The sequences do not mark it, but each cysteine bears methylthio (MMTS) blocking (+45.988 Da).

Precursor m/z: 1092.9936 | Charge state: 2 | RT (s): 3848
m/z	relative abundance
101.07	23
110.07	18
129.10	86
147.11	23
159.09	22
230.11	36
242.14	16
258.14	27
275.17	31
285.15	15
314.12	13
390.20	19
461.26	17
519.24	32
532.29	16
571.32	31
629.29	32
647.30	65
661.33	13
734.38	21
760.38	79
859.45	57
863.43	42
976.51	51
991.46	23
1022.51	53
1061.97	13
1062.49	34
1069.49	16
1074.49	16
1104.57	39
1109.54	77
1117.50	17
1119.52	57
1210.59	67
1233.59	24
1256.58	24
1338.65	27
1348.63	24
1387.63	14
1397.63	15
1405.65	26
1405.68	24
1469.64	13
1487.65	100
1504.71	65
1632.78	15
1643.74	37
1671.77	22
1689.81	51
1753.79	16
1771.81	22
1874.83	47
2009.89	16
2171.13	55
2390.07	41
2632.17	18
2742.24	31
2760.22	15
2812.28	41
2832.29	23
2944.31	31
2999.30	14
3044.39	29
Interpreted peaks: 571.32: b5; 734.38: b6; 863.43: b7; 976.51: b8; 1104.57: b9; 1233.59: b10; 1348.63: b11; 1405.65: b12; 1504.71: b13; 1632.78: b14; 1689.81: b15; 230.11: y2-H2O; 1387.63: b12-H2O; 1671.77: b15-H2O; 285.15: int GVQ; 101.07: Imm-Q
Plausible peptides:
  KTQNVYELQEDGVQGVCQT (almost certain)
PTMs: only the fixed ones; Chemical formula: C90H145N25O34S2; Explained intensity: 24%; Bonds covered: 11 of 18; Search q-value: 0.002; Neutral mass: 2183.973 Da; Termini: one end was not made by the enzyme

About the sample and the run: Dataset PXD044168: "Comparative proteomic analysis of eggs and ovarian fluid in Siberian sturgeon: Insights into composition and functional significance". Sampled organism(s): Acipenser baerii. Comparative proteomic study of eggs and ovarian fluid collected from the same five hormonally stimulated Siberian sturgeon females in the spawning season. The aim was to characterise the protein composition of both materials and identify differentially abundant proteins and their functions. The protein sample was treated with trypsin for digestion. Acquisition was done on Orbitrap Exploris 480.